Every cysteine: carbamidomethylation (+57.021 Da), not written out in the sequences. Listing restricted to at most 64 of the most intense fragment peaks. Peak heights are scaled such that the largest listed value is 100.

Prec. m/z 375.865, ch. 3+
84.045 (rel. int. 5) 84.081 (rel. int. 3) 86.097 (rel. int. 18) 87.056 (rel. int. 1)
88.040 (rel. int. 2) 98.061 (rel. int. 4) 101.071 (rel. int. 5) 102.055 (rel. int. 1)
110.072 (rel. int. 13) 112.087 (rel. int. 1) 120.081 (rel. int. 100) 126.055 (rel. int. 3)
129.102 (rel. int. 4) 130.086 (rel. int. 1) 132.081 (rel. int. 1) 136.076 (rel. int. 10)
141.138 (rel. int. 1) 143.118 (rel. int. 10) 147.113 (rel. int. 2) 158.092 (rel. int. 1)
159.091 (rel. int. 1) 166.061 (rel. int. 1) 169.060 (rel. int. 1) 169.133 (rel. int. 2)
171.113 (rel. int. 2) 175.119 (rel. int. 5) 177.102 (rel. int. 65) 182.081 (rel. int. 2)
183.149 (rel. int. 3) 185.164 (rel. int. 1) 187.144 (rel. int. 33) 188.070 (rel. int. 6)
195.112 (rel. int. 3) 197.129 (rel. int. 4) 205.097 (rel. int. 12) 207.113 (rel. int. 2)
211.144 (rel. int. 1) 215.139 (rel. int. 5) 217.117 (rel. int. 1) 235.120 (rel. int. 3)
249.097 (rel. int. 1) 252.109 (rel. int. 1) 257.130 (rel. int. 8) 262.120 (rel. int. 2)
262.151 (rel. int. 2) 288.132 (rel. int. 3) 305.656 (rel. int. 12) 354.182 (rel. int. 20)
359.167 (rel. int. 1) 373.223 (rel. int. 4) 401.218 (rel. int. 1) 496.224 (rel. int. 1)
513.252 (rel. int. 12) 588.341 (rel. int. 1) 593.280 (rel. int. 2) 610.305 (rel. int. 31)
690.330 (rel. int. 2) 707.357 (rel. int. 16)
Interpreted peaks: immonium F at 120.081 | a2 at 177.102 | int(TL-CO) at 187.144 | y5 at 610.305 | y6++ at 354.182 | immonium L/I at 86.097 | y6 at 707.357 | immonium H at 110.072 | y4 at 513.252 | y5++ at 305.656 | b2 at 205.097 | y4++ at 257.130 | int(TL) at 215.139 | y1 at 175.119 | int(TL-H2O) at 197.129 | int(PP) at 195.112 | int(PH) at 235.120 | int(LP-CO) at 183.149 | b3-H2O at 288.132 | y2 at 262.151 | y6-NH3 at 690.330 | y5-NH3 at 593.280 | int(HN) at 252.109 | y3-NH3 at 359.167 | y4-NH3 at 496.224 | int(LP) at 211.144 | immonium R-NH3 at 112.087 | y1-NH3 at 158.092 | immonium N at 87.056 | b4-H2O at 401.218
Possible sequences:
1. GFTLPPHNSR: almost certain
Molecular formula: C50H76N16O14; Calculated mass: 1124.5727 Da; Share of listed intensity explained: 83%; Cleavages seen: 6 of 9; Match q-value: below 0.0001; Source protein: creatine kinase (ckmb, A8E5L0); Position in protein: 138-147; Taxon: Danio rerio; Neutral mass: 1124.573 Da

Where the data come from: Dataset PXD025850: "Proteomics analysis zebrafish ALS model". Sample organism: Danio rerio. Recorded for this sample: material: whole larvae; time: 6 days post fertilization. The protein sample was treated with trypsin for digestion. The instrument was Q Exactive.